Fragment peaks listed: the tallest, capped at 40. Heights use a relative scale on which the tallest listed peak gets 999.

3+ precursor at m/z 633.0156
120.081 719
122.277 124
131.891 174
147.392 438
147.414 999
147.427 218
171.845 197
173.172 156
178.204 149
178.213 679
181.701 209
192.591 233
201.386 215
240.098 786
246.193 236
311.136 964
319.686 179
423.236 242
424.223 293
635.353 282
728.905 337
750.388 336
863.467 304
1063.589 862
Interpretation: QQALFFVSILDHTIHK
Match probability: 0.90
Modified residues: none
Error: -0.4 ppm
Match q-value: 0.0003
Protein match: Regucalcin (LOC113500261, A0A7E5W7X7)
Position in protein: 46-61
Protein's organism: Trichoplusia ni
Residues the ladder does not order: Q1-L4, F5-V7, S8-I9, H12-K16
Assignments:
120.081 719 F immonium
122.277 124 unassigned
131.891 174 unassigned
147.392 438 unassigned
147.414 999 unassigned
147.427 218 unassigned
171.845 197 unassigned
173.172 156 unassigned
178.204 149 unassigned
178.213 679 unassigned
181.701 209 unassigned
192.591 233 unassigned
201.386 215 unassigned
240.098 786 b_2-NH3
246.193 236 unassigned
311.136 964 b_3-NH3
319.686 179 unassigned
423.236 242 b_4-H2O
424.223 293 b_4-NH3
635.353 282 y_5
728.905 337 y_12²⁺
750.388 336 y_6
863.467 304 y_7
1063.589 862 y_9

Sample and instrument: Species listed for the study: Spodoptera frugiperda and Trichoplusia ni. Digestion: trypsin. The software merged each recognised isotope cluster into one peak at charge 1.